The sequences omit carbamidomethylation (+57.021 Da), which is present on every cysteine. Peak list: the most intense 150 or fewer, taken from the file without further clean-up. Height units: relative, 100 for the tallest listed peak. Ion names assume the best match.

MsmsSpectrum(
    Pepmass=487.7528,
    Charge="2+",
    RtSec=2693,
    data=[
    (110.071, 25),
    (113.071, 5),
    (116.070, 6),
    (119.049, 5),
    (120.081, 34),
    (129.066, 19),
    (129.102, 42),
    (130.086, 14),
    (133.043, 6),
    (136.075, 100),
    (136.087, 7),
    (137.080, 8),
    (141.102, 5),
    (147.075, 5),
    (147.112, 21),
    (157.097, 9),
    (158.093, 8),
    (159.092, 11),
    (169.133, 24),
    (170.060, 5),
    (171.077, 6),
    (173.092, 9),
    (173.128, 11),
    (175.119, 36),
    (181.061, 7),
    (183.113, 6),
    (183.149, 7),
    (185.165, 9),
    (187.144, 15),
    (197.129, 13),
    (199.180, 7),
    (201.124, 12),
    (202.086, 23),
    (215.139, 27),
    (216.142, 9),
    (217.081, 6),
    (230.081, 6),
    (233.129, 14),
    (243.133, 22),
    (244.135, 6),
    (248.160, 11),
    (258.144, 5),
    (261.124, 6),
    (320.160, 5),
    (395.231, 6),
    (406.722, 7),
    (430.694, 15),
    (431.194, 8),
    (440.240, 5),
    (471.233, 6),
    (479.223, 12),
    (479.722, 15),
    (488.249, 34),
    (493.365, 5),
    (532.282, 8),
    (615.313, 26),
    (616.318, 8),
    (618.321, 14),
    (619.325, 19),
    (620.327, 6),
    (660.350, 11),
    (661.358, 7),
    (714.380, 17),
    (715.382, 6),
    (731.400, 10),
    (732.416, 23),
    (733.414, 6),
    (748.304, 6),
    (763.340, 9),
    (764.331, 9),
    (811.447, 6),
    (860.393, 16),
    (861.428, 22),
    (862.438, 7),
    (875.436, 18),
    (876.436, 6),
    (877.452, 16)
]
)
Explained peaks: 147.112 is y1 +K; 248.160 is y2 +T; 395.231 is y3 +F; 615.313 is y5 +GY; 714.380 is y6 +V; 261.124 is b2 +YP; 129.102 is y1-H2O; 130.086 is y1-NH3; 233.129 is a2; 320.160 is int. VGY; 120.081 is imm(F); 136.075 is imm(Y); 137.080 is imm(Y) M+1; 616.318 is y5 M+1; 715.382 is y6 M+1
Candidate peptides:
1) YPVGYFTK - 90%
Modifications: none
Theoretical neutral mass: 973.4909 Da
Taxon: Homo sapiens
Observed mass: 973.491 Da

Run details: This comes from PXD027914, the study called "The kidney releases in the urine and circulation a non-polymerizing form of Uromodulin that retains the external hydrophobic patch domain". Source species: Homo sapiens. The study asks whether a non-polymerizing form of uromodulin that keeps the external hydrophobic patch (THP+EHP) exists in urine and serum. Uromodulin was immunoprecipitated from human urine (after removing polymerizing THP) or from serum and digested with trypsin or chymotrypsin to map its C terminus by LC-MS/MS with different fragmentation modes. The sample: material: urine; method: Orbitrap Exploris 480, FAIMS 3 compensation voltages, 180 min gradient. The digestion used trypsin. Precursor fragmentation: HCD.